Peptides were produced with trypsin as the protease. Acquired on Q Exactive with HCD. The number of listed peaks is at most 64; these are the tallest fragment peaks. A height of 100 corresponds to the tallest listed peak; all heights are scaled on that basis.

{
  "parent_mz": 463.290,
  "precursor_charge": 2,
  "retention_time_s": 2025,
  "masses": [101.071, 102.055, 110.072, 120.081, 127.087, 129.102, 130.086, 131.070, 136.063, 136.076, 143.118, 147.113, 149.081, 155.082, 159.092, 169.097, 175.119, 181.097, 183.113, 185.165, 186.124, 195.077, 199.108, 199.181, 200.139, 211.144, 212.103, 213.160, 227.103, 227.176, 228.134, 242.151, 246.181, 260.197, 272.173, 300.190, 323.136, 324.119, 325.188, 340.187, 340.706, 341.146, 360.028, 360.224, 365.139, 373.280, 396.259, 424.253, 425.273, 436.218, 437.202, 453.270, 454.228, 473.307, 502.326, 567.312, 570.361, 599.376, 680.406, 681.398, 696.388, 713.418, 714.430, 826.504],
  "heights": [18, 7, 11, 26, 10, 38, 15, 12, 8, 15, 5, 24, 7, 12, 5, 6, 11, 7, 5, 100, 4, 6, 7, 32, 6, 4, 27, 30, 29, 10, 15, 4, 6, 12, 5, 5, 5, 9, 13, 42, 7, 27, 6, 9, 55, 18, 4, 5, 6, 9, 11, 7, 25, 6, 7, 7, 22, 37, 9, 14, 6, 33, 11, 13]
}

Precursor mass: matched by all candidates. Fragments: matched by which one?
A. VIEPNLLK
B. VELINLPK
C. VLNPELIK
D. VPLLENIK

It is C, VLNPELIK.

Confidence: very high
Peak assignments: 102.055: imm(E); 129.102: y1-18; 130.086: y1-17; 147.113: y1; 185.165: a2; 213.160: b2; 260.197: y2; 300.190: y5^2+; 323.136: internal NPE-18; 325.188: internal LNP; 340.187: internal PEL; 341.146: internal NPE; 373.280: y3; 396.259: a4; 424.253: b4; 453.270: internal PELI; 454.228: internal LNPE; 502.326: y4; 599.376: y5; 696.388: y6-17; 713.418: y6; 826.504: y7